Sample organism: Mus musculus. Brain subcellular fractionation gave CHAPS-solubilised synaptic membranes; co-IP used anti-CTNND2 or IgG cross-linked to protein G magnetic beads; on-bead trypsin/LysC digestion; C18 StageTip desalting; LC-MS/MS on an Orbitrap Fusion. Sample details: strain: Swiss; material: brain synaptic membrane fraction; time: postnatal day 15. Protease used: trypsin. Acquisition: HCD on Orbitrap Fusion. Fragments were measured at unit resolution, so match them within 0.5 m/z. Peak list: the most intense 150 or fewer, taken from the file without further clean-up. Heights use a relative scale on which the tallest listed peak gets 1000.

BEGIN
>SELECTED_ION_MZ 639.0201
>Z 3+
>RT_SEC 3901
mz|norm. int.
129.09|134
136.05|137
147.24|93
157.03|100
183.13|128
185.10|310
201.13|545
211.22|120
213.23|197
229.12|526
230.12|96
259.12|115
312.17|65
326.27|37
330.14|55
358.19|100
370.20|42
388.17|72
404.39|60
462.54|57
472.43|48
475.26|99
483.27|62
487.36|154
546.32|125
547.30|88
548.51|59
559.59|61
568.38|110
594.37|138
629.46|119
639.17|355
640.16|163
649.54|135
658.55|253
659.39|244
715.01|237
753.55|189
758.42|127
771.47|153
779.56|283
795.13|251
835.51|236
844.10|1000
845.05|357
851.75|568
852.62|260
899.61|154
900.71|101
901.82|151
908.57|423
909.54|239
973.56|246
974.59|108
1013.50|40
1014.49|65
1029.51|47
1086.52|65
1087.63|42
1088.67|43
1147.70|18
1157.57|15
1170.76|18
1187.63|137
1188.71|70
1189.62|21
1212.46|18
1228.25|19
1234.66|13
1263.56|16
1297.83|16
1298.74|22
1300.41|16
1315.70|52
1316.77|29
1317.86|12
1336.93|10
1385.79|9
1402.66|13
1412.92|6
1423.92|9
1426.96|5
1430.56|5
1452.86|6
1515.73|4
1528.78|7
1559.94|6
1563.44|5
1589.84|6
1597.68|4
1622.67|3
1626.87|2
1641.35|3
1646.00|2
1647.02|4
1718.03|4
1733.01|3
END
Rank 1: VEEEIQTLSQVLAAKEK
Estimated confidence: 99%
PTMs: none
Share of listed intensity explained: 50%
Bonds covered: 14 of 16
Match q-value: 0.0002
Protein: Tumor protein D52 (Tpd52, Q62393)
Protein's organism: Mus musculus
Neutral mass: 1914.038 Da
Order taken from the database: V11-L12, K15-E16
Fragment ions:
844.10,y15^2
201.13,a2
229.12,b2
908.57,y16^2
779.56,y14^2
658.55,y12^2
973.56,y9
715.01,y13^2
899.61,y16-H2O^2
487.36,y9^2 or b4
594.37,y11^2
1187.63,y11
649.54,y12-H2O^2
129.09,y1-H2O
758.42,y7
546.32,y5
211.22,b2-H2O
259.12,y2-NH3
974.59,y9 isotope
358.19,b3
475.26,y4
147.24,y1
1188.71,y11 isotope
1086.52,y10
404.39,y3
1315.70,y12
1029.51,b9
1087.63,y10 isotope
1316.77,y12 isotope
1298.74,y12-NH3
1157.57,b10